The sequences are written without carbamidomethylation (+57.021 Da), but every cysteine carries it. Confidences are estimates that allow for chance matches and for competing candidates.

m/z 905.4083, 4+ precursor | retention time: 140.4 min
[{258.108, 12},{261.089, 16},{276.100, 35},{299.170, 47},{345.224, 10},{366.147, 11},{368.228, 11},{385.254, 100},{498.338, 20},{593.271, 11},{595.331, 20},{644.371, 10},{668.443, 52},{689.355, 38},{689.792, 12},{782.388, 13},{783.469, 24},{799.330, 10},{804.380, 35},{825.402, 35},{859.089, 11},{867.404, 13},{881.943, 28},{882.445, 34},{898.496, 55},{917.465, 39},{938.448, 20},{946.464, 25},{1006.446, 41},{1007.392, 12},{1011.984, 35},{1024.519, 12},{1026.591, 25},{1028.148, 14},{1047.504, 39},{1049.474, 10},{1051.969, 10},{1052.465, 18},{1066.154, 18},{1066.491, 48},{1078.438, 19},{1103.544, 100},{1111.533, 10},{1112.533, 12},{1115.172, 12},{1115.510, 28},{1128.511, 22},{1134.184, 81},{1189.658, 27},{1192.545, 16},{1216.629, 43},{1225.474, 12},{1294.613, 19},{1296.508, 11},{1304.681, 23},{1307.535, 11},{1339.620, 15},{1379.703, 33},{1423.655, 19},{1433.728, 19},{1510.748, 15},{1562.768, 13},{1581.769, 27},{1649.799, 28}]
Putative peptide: SMGFDDAERSEATQAMELSEEDYKDDGLIPLR
Assignment confidence: 0.99
Modified residues: none
Formula: C151H236N40O59S2
Theoretical neutral mass: 3617.6138 Da
Mass error: -2.7 ppm
Matched intensity: 54%
Backbone bonds with an ion: 21 of 31
Observed mass: 3617.604 Da
Annotated peaks:
[{258.108, 12} = n/a,{261.089, 16} = int ME,{276.100, 35} = b3,{299.170, 47} = n/a,{345.224, 10} = n/a,{366.147, 11} = n/a,{368.228, 11} = y3-NH3,{385.254, 100} = y3,{498.338, 20} = y4,{593.271, 11} = n/a,{595.331, 20} = y10^2,{644.371, 10} = n/a,{668.443, 52} = y6,{689.355, 38} = n/a,{689.792, 12} = n/a,{782.388, 13} = n/a,{783.469, 24} = y7,{799.330, 10} = n/a,{804.380, 35} = n/a,{825.402, 35} = y14^2,{859.089, 11} = n/a,{867.404, 13} = n/a,{881.943, 28} = y15^2,{882.445, 34} = y15^2+i,{898.496, 55} = y8,{917.465, 39} = n/a,{938.448, 20} = n/a,{946.464, 25} = y16^2,{1006.446, 41} = n/a,{1007.392, 12} = n/a,{1011.984, 35} = y17^2,{1024.519, 12} = n/a,{1026.591, 25} = y9,{1028.148, 14} = n/a,{1047.504, 39} = y18^2,{1049.474, 10} = n/a,{1051.969, 10} = n/a,{1052.465, 18} = n/a,{1066.154, 18} = y28^3,{1066.491, 48} = y28^3+i,{1078.438, 19} = n/a,{1103.544, 100} = n/a,{1111.533, 10} = y19^2,{1112.533, 12} = n/a,{1115.172, 12} = y29^3,{1115.510, 28} = y29^3+i,{1128.511, 22} = n/a,{1134.184, 81} = y30^3,{1189.658, 27} = y10,{1192.545, 16} = n/a,{1216.629, 43} = n/a,{1225.474, 12} = b11,{1294.613, 19} = n/a,{1296.508, 11} = b12,{1304.681, 23} = y11,{1307.535, 11} = n/a,{1339.620, 15} = n/a,{1379.703, 33} = n/a,{1423.655, 19} = n/a,{1433.728, 19} = y12,{1510.748, 15} = n/a,{1562.768, 13} = y13,{1581.769, 27} = n/a,{1649.799, 28} = y14]

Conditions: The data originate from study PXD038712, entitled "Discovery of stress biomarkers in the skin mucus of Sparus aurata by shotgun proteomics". The sample analysed here came from Sparus aurata. Sample details: material: skin mucus; treatment: hypoxia. Digestion of the proteins employed trypsin. Measured on Q Exactive.